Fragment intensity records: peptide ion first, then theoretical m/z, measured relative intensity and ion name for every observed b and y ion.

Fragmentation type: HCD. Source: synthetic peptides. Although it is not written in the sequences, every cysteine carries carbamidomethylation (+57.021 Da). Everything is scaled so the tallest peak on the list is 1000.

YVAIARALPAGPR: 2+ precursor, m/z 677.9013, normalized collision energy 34
175.119,330 "y1";
263.139,1000 "b2";
272.172,100 "y2";
329.193,90 "y3";
334.176,990 "b3";
400.230,40 "y4";
429.763,10 "b8++";
447.260,90 "b4";
454.775,100 "y9++";
497.283,560 "y5";
511.317,90 "y10++";
518.297,40 "b5";
546.835,160 "y11++";
596.370,100 "y12++";
610.367,230 "y6";
674.398,200 "b6";
681.404,540 "y7";
745.436,90 "b7";
837.505,30 "y8";
858.520,370 "b8";
908.542,40 "y9";
955.572,20 "b9";
1026.609,160 "b10";
1083.631,270 "b11";
1092.664,30 "y11";
1180.684,70 "b12"

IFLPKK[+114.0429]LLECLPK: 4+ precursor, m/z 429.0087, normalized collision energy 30
147.113,130 "y1";
244.166,740 "y2";
259.144,20 "y4++";
261.160,490 "b2";
357.250,90 "y3";
374.244,40 "b3";
447.264,150 "y10+++";
484.958,30 "y11+++";
517.280,220 "y4";
557.818,30 "y8++";
621.866,80 "y9++";
646.323,190 "y5";
670.392,1000 "y10++";
726.934,50 "y11++";
759.407,110 "y6";
872.491,80 "y7";
1114.629,70 "y8"

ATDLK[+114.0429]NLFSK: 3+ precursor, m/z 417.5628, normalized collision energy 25
147.113,190 "y1";
173.092,460 "b2";
191.110,10 "y3++";
234.145,530 "y2";
247.652,50 "y4++";
288.119,190 "b3";
304.674,10 "y5++";
322.174,50 "b5++";
379.196,30 "b6++";
381.213,1000 "y3";
401.203,80 "b4";
425.743,250 "y6++";
435.738,10 "b7++";
482.285,370 "y7++";
494.297,340 "y4";
539.798,550 "y8++";
590.322,470 "y9++";
608.340,770 "y5";
643.341,80 "b5";
757.384,90 "b6";
850.478,270 "y6";
870.468,20 "b7";
963.562,40 "y7";
1078.589,10 "y8"

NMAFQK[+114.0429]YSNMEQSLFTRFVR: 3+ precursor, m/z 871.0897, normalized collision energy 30
175.119,70 "y1";
246.091,530 "b2";
317.128,460 "b3";
413.240,10 "y6++";
421.256,20 "y3";
464.196,80 "b4";
513.298,10 "y8++";
577.327,70 "y9++";
592.255,40 "b5";
641.849,40 "y10++";
707.369,50 "y11++";
764.390,120 "y12++";
807.906,490 "y13++";
834.393,50 "b6";
889.438,1000 "y14++";
1010.507,790 "y15++";
1074.536,630 "y16++";
1148.071,720 "y17++";
1183.589,560 "y18++"

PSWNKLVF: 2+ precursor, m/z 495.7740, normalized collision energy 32
166.086,1000 "y1";
185.092,440 "b2";
265.155,320 "y2";
363.700,370 "b6++";
371.171,100 "b3";
413.235,170 "b7++";
485.214,270 "b4";
506.334,80 "y4";
613.309,490 "b5";
620.377,70 "y5";
726.393,470 "b6";
806.456,130 "y6";
825.462,170 "b7";
893.488,210 "y7"

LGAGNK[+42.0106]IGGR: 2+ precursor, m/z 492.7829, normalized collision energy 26
171.113,650 "b2";
175.119,60 "y1";
232.140,170 "y2";
242.150,260 "b3";
289.162,1000 "y3";
299.171,40 "b4";
343.701,50 "y6++";
372.212,200 "y7++";
402.246,950 "y4";
413.214,200 "b5";
436.241,400 "y9++";
572.352,290 "y5";
583.320,190 "b6";
686.394,350 "y6";
696.404,70 "b7";
743.416,1000 "y7";
814.453,830 "y8";
871.474,970 "y9"

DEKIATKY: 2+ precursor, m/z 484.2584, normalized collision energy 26
182.081,1000 "y1";
245.077,81 "b2";
310.176,61 "y2";
362.224,121 "y6++";
373.172,51 "b3";
393.721,121 "b7++";
411.224,40 "y3";
426.745,263 "y7++";
482.261,162 "y4";
486.256,101 "b4";
557.293,71 "b5";
595.345,172 "y5";
658.341,121 "b6";
723.440,111 "y6"

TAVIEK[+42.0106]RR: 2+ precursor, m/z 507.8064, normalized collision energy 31
173.092,1000 "b2";
175.119,710 "y1";
272.160,780 "b3";
372.230,90 "y5++";
421.764,450 "y6++";
457.283,220 "y7++";
501.326,220 "y3";
630.368,180 "y4";
743.452,260 "y5";
840.494,270 "b7"

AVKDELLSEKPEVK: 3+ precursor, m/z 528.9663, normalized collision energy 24
147.113,83 "y1";
171.113,167 "b2";
246.181,500 "y2";
408.727,83 "y7++";
643.846,333 "y11++";
656.361,250 "b6";
670.359,583 "b12++";
707.893,1000 "y12++";
769.445,83 "b7";
816.446,167 "y7"

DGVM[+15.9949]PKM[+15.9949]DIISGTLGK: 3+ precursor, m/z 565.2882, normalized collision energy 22
147.113,10 "y1";
204.134,20 "y2";
272.124,110 "b3";
281.663,20 "y6++";
338.205,130 "y7++";
418.266,20 "y4";
419.159,190 "b4";
453.688,180 "b8++";
475.287,160 "y5";
510.230,470 "b9++";
525.779,10 "y10++";
562.320,920 "y6";
566.772,140 "b10++";
610.289,70 "b11++";
638.352,300 "y12++";
644.307,30 "b6";
675.404,1000 "y7";
711.870,260 "y13++";
761.404,30 "y14++";
788.488,20 "y8";
903.515,40 "y9";
906.370,220 "b8";
1019.454,330 "b9"

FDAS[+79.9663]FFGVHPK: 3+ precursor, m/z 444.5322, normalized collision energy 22
147.113,80 "y1";
191.116,100 "y3++";
244.166,280 "y2";
263.103,290 "b2";
269.161,90 "y5++";
334.140,40 "b3";
342.695,130 "y6++";
381.224,140 "y3";
480.293,90 "y4";
499.728,50 "y8++";
535.247,90 "y9++";
537.314,1000 "y5";
592.760,280 "y10++";
648.207,40 "b5";
684.383,180 "y6";
831.451,50 "y7"